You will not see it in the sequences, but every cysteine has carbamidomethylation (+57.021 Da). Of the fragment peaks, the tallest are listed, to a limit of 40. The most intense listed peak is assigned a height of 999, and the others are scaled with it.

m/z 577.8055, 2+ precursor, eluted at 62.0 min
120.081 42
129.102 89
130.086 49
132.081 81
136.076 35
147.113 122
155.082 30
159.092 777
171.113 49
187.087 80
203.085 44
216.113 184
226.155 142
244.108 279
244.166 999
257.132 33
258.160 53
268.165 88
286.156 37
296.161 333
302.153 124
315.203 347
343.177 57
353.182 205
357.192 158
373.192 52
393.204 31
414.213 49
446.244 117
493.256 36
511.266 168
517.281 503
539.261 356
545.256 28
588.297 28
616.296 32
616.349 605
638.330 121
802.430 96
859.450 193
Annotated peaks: 147.113: y1 +K | 244.166: y2 +P | 315.203: y3 +A | 446.244: y4 +M | 517.281: y5 +A | 616.349: y6 +V | 802.430: y7 +W | 859.450: y8 +G | 296.161: b3 +(-17.03)-QAL | 353.182: b4 +G | 539.261: b5 +W | 638.330: b6 +V | 129.102: y1-H2O | 130.086: y1-NH3 | 226.155: y2-H2O | 393.204: y7-NH3^2 | 155.082: a2 | 268.165: a3 | 511.266: a5 | 171.113: int. LG | 203.085: int. AM | 216.113: int. GW-CO | 244.108: int. GW | 258.160: int. WV-CO | 286.156: int. WV | 302.153: int. VAM | 343.177: int. GWV | 357.192: int. LGW | 373.192: int. VAMA | 414.213: int. GWVA | 159.092: imm. W
Peptide candidates:
  (-17.03)-QALGWVAMAPK	secure
Formula: C54H83N13O13S
Mass error: +0.9 ppm
Cleavages seen: 8 of 10
From protein: Adenylyl cyclase-associated protein 1 (CAP1, Q01518)
Organism: Homo sapiens
Observed mass: 1153.596 Da
Order not fixed by the main ion series: Q1-L3

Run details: Origin (species): Homo sapiens. Sample details: clinical group: histologically normal; time: adult; material: monocytes; extract: basic reversed-phase peptide fractionation; method: basic reversed-phase fractionation, LTQ Orbitrap Elite; fraction: 02. MS2 fragmentation method: HCD.